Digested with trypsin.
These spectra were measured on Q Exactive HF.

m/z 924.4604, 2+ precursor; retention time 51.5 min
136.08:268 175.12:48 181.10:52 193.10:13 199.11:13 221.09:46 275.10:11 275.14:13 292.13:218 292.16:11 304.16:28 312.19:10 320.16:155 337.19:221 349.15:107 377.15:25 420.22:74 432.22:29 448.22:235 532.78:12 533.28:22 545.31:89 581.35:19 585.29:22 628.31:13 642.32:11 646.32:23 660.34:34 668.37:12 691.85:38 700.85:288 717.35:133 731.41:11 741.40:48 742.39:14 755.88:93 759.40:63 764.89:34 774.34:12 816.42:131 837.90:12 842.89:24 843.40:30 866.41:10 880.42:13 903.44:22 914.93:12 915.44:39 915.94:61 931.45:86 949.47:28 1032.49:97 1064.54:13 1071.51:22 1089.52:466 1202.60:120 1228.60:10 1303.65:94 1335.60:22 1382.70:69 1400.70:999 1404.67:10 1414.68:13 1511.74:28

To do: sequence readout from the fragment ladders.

The precursor at m/z 924.4604 with charge 2+ has a neutral mass of 1846.906 Da.

Series: y; read from: C-terminus; start: water plus a proton (19.018):
y1 175.12: +156.10 = R
y2 304.16: +129.04 = E
y3 432.22: +128.06 = Q
y4 545.31: +113.09 = L/I
y5 660.34: +115.03 = D
y6 717.35: +57.01 = G
y8 931.45: +214.10 = tentatively D + V, order unknown
y10 1089.52: +158.07 = tentatively A + S, or G + T, order unknown
y11 1202.60: +113.08 = L/I
y12 1303.65: +101.05 = T
y13 1400.70: +97.05 = P
From the last y ion to the whole peptide (MH+): 447.21 = a gap of unknown composition

Stepping through the b ions from the N-terminus, beginning from a proton (1.007):
b? 320.16: +319.15 = tentatively R + Y, order unknown
b? 448.22: +128.06 = Q
b? 646.32: +198.10 = tentatively P + T, order unknown
b? 759.40: +113.08 = L/I
b? 816.42: +57.02 = G
b? 1032.49: +216.07 = tentatively D + T, or E + S, order unknown

Joining the ladders at b 816.42 and y 931.45: 101.05 = T
Joining the ladders at b 1032.49 and y 931.45: 115.02 = D
Joining the ladders at b 1032.49 and y 717.35: 99.08 = V

Together the steps give (319.15 Da)QPTLGTDVGDLQER, with each open stretch written as its mass. Leu and Ile weigh the same, so both are written L.

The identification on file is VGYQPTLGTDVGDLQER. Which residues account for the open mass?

- VGY: calculated 319.153, observed 319.15
Calculated mass 1846.906 Da; observed 1846.906 Da.

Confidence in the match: very high
Fragment ions:
136.08,Imm-Y
175.12,y1
181.10,internal PT-H2O
193.10,internal GY-CO
199.11,internal PT
221.09,internal GY
292.13,internal YQ
292.16,a3
304.16,y2
312.19,internal PTL
320.16,b3
349.15,internal GYQ
420.22,a4
432.22,y3
448.22,b4
545.31,y4
585.29,internal PTLGTD
628.31,b6-H2O
642.32,y5-H2O
646.32,b6
660.34,y5
691.85,y13-H2O++
700.85,y13++
717.35,y6
731.41,a7
741.40,b7-H2O
755.88,y14-H2O++
759.40,b7
764.89,y14++
816.42,b8
837.90,y15-NH3++
866.41,y16-NH3++
915.94,precursor-NH3++
931.45,y8
1032.49,b10
1071.51,y10-H2O
1089.52,y10
1202.60,y11
1303.65,y12
1382.70,y13-H2O
1400.70,y13
1511.74,y14-NH3